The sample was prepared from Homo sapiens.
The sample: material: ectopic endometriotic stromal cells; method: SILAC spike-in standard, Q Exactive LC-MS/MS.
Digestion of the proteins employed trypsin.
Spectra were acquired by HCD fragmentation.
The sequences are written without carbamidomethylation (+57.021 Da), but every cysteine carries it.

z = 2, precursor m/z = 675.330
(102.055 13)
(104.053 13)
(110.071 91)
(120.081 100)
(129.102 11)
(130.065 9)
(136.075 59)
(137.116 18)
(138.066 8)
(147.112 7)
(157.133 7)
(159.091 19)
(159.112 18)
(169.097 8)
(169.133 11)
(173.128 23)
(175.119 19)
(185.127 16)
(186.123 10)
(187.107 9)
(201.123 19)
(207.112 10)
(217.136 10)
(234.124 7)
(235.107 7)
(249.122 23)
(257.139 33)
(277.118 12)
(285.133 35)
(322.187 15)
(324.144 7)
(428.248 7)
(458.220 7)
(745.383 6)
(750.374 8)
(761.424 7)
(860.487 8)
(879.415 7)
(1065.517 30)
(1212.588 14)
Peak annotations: y1 175.119; y2 322.187; y6 750.374; y7 879.415; y9 1065.517; y10 1212.588; b2 285.133; a2 257.139; int SV-CO 159.112; int SV-H2O 169.097; int SV 187.107; int FS-CO 207.112; int FS 235.107; int EF-CO 249.122; int EF 277.118; E immonium 102.055; H immonium 110.071; F immonium 120.081
Ranking:
#1 HFSVEGQ[Deamidated]LEFR (0.99)
Modifications: deamidation on Q7
Chemical formula: C61H88N16O19
Monoisotopic mass: 1348.6412 Da
Residues the ladder does not order: S3-V4, G6-E9